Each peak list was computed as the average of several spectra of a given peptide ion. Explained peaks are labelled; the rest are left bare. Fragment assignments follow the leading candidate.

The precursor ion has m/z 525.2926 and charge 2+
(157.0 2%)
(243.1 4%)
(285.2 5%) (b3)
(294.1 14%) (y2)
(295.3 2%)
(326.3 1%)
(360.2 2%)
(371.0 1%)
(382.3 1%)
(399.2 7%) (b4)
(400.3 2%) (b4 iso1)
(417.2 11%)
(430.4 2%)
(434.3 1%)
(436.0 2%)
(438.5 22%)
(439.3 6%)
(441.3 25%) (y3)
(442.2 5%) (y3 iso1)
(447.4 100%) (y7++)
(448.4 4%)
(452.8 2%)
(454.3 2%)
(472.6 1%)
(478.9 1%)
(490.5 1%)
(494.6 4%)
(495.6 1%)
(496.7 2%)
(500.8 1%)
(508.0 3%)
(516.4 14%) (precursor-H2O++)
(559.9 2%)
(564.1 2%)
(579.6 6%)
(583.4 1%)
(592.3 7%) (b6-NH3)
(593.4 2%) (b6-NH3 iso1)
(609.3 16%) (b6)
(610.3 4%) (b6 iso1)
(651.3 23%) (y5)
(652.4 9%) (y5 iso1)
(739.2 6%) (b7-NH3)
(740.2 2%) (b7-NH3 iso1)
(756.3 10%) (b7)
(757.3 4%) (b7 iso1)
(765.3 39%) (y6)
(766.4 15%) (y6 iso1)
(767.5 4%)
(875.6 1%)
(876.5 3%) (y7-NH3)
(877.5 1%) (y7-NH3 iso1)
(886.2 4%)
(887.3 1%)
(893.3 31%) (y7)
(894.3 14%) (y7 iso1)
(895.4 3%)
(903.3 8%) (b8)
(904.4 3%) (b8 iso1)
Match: GVQNPLFFK
Certainty: almost certain, 99%
Chemical formula: C51H76N12O12; Cleavages seen: 6 of 8; Protein match: NAD(P) transhydrogenase subunit beta (pntB, P0AB67); Position in protein: 433-441; Organism: Escherichia coli

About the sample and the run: The biological source of the sample is Escherichia coli. Peptide fragmentation: CID. Fragment tolerance: 0.5 m/z.